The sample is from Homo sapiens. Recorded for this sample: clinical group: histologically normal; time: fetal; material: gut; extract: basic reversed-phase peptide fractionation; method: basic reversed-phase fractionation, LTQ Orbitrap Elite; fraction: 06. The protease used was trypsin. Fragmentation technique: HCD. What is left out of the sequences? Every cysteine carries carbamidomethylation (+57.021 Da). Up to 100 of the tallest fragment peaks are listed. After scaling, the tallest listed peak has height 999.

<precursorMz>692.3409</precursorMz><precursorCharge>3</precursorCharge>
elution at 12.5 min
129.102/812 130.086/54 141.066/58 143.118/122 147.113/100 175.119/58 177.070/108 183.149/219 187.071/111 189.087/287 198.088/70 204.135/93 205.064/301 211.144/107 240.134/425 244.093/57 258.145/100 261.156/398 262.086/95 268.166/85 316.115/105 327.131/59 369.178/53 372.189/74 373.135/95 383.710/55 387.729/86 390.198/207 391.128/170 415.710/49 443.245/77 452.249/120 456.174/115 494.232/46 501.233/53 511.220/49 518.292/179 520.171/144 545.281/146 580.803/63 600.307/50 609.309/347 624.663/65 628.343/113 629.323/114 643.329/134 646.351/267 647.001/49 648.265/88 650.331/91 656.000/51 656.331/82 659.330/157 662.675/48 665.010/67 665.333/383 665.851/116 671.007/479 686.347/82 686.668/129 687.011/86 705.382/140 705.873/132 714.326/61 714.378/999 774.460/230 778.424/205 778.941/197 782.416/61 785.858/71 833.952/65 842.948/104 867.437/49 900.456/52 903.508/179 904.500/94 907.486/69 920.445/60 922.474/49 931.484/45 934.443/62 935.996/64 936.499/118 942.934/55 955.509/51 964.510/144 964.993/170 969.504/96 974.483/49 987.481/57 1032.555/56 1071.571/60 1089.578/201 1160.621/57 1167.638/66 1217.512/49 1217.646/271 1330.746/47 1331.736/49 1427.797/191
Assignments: y1+ +K 147.113, y2+ +G 204.135, y3+ +G 261.156, y4+ +E 390.198, y5+ +K 518.292, y6+ +Q 646.351, y7++ +K 387.729, y8++ +E 452.249, y10++ +GE 545.281, y11++ +A 580.803, y12++ +G 609.309, y13++ +I 665.851, y14++ +P 714.378, y15++ +K 778.424, y16++ +E 842.948, y19+++ +GGE 643.329, b2+ +M[Oxidation]G 205.064, b3+ +G 262.086, b4+ +E 391.128, b5+ +E 520.171, b6+ +K 648.265, y1-H2O+ 129.102, y1-NH3+ 130.086, y4-H2O+ 372.189, y6-H2O+ 628.343, y6-NH3+ 629.323, y8-H2O++ 443.245, y12-H2O++ 600.307, y14-H2O++ 705.382, y14-NH3++ 705.873, y16-H2O++ 833.952, b2-CH4SO+ 141.066, b3-CH4SO+ 198.088, b4-CH4SO+ 327.131, b5-CH4SO+ 456.174, a2+ 177.070, precursor-CH4SO+++ 671.007, precursor-NH3+++ 686.668, internal PI-CO 183.149, internal GE 187.071, internal PI 211.144, internal EK-H2O 240.134, internal GGE 244.093, internal EK 258.145, internal PIG 268.166, internal GEE 316.115, internal GGEE 373.135
Best candidate: M[Oxidation]GGEEKPIGAGEEKQKEGGK, confident
Intensity explained: 62% | Bonds covered: 18 of 19 | Source protein: Threonine--tRNA ligase 1, cytoplasmic (TARS1, P26639) | Position in protein: 13-32 | Species: Homo sapiens | Observed mass: 2074.001 Da | Residues whose order the peaks leave open: G11-E12